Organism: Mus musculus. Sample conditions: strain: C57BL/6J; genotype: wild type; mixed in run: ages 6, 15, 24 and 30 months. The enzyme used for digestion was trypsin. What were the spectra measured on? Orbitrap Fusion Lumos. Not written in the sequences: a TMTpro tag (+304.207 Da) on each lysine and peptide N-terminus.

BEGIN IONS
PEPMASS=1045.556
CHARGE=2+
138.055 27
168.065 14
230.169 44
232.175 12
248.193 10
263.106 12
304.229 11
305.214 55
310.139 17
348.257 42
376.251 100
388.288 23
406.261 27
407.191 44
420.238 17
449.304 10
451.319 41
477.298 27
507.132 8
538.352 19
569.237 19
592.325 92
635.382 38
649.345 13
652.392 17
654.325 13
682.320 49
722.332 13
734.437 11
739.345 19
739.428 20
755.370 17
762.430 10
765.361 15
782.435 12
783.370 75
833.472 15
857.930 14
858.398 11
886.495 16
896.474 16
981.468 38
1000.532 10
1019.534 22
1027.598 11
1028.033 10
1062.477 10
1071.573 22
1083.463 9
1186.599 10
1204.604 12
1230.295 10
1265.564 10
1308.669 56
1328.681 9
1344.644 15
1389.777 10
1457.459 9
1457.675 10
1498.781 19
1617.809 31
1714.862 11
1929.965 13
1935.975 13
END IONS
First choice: TAN(+0.98)GLAADANFSNSK (confident)
Modified residues: deamidation on N3 | Elemental formula: C77[13C]14H146N20[15N]4O31 | Matched intensity: 33% | Backbone bonds with an ion: 14 of 14 | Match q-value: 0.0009 | Neutral mass: 2089.097 Da | Order not fixed by the main ion series: none
Peaks accounted for: tag ion at 305.214; b1 at 406.261; a2 at 449.304; y1 at 451.319; b2 at 477.298; y2 at 538.352; b3 at 592.325; b4 at 649.345; y3 at 652.392; a5 at 734.437; y4 at 739.428; b5 at 762.430; b6 at 833.472; y5 at 886.495; y6 at 1000.532; b8 at 1019.534; y7 at 1071.573; y8 at 1186.599; b10 at 1204.604; y10 at 1328.681; y12 at 1498.781